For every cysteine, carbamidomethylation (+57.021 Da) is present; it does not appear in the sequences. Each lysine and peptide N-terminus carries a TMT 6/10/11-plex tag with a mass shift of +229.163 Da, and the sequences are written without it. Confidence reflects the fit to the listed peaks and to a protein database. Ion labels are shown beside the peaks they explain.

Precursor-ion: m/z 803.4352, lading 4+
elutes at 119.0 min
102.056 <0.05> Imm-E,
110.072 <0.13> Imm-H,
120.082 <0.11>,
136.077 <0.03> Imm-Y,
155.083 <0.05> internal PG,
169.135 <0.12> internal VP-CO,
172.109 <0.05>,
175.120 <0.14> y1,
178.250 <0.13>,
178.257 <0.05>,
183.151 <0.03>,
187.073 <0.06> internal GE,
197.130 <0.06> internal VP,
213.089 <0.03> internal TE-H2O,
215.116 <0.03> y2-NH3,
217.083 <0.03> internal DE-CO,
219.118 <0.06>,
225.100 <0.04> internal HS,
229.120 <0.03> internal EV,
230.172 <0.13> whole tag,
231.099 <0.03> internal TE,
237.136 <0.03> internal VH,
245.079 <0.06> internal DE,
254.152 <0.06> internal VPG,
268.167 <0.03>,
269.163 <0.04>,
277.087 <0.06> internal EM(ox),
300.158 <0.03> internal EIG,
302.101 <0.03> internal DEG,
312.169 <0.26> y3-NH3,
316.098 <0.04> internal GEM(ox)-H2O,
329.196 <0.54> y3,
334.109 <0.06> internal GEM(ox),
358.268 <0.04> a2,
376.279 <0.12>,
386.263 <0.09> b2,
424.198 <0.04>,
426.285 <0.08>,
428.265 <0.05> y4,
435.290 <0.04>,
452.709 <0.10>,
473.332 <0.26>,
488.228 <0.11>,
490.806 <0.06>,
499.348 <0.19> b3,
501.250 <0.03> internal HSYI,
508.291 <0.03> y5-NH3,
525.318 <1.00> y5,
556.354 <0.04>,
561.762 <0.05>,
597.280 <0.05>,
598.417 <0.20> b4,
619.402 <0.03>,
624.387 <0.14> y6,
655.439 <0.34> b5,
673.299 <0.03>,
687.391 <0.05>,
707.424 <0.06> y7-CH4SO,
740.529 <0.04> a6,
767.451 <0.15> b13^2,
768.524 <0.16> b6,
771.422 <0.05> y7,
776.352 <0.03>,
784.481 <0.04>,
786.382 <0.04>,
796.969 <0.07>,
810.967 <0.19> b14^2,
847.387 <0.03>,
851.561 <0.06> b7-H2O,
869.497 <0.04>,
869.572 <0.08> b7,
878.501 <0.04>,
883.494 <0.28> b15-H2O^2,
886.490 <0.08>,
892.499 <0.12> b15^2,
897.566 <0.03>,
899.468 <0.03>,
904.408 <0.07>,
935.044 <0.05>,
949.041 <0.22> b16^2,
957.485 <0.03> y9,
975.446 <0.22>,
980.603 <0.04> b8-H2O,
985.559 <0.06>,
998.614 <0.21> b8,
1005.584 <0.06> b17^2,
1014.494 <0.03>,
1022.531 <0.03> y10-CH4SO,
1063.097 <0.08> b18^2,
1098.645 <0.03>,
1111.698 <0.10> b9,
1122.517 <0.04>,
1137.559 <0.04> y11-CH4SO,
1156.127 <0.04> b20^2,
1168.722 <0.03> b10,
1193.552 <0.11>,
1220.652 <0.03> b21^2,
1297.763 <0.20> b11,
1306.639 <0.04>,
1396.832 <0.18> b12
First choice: GVLVGLTEIGEVHSYIIDEGEM(ox)VPVPGR 99%
Calculated mass: 3209.6845 Da; Error: +8.5 ppm; Matched intensity: 72%; Bonds covered: 25 of 27; Species: Desulfitobacterium hafniense; Stretches of unproven order: G1-V2, P26-G27

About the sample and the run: organism=Desulfitobacterium hafniense DCB-2. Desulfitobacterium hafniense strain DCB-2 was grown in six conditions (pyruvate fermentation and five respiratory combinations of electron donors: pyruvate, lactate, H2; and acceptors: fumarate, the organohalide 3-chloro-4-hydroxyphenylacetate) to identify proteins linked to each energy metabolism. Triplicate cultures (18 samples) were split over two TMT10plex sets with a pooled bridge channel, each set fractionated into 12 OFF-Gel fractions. Peptides were produced with trypsin as the protease. Fragmentation by HCD; spectra measured on Orbitrap Fusion Lumos.